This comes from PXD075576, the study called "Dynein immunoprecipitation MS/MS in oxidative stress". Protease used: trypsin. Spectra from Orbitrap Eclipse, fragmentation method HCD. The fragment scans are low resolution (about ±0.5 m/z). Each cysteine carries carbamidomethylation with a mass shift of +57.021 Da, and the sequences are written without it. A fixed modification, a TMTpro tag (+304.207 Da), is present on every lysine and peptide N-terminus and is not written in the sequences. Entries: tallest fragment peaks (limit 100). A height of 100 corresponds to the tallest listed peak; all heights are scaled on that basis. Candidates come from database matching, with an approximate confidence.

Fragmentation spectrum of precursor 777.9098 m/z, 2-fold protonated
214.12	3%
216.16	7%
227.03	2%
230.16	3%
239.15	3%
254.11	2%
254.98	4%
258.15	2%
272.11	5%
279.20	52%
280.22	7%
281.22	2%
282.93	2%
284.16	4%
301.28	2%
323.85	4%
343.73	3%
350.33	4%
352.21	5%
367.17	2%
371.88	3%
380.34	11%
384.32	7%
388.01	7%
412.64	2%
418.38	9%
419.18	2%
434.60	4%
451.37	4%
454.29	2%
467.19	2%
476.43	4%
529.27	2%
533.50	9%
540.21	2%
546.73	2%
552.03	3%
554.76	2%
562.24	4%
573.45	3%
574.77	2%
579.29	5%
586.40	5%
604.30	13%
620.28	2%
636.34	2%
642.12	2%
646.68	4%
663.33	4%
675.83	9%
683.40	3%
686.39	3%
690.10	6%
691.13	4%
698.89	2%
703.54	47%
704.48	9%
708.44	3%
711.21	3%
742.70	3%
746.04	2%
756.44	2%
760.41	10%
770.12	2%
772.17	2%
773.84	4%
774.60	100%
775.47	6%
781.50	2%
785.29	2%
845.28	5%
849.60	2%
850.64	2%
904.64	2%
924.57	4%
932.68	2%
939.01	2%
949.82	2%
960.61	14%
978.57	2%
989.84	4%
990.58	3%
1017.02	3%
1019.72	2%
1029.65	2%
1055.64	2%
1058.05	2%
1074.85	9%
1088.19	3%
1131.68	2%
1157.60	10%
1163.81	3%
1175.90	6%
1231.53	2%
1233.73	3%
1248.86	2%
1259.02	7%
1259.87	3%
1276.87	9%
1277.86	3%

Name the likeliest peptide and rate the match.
{"IDAVAWNTTPY": "secure"}

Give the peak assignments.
{"y2": 279.20, "y3": 380.34, "b1": 418.38, "b2": 533.50, "b3-H2O": 586.40, "b3": 604.30, "b4": 703.54, "b4 13C": 704.48, "b5": 774.60, "b5 13C": 775.47, "y6": 781.50, "b6": 960.61, "b7": 1074.85, "b8-H2O": 1157.60, "b8": 1175.90, "b9": 1276.87, "b9 13C": 1277.86}

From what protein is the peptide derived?
Threonine--tRNA ligase, mitochondrial (TARS2, Q9BW92), residues 71 to 81.